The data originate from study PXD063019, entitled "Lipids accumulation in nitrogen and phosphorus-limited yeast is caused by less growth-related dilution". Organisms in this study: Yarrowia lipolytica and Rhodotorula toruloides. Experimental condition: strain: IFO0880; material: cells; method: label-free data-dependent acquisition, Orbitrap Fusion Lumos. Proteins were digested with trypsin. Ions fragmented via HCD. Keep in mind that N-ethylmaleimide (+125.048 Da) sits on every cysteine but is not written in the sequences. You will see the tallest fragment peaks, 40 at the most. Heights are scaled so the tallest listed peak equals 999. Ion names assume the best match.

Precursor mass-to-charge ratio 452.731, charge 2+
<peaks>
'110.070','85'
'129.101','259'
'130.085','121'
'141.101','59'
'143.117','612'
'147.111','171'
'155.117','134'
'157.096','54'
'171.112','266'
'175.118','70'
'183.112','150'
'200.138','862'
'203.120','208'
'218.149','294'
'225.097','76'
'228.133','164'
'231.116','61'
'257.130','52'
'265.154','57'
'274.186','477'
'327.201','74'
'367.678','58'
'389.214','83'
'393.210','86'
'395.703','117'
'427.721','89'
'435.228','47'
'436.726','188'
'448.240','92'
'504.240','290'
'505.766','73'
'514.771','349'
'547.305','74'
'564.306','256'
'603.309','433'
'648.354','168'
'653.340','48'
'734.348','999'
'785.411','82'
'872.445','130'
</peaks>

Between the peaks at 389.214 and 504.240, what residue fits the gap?
The difference is 115.026, which corresponds to aspartate (D), residue mass 115.027.

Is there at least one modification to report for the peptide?
No.

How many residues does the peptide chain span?
The peptide has 8 residues.

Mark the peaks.
  175.118 y1
  274.186 y2
  389.214 y3
  504.240 y4
  603.309 y5
  734.348 y6
  367.678 y6++
  171.112 b2
  143.117 a2
  203.120 int VM-CO
  231.116 int VM

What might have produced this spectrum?
AVMVDDVR (99%)

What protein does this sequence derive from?
BY PROTMAP: gi|342319196|gb|EGU11146.1| 5-oxoprolinase [Rhodotorula glutinis ATCC 204091] (FGENESH: predicted gene_10.205, A0A0K3CLD3, Rhodotorula toruloides), residues 677 to 684; number of other genes with the same peptide: 3.

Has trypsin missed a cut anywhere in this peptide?
Missed sites: 0.

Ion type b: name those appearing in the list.
b2.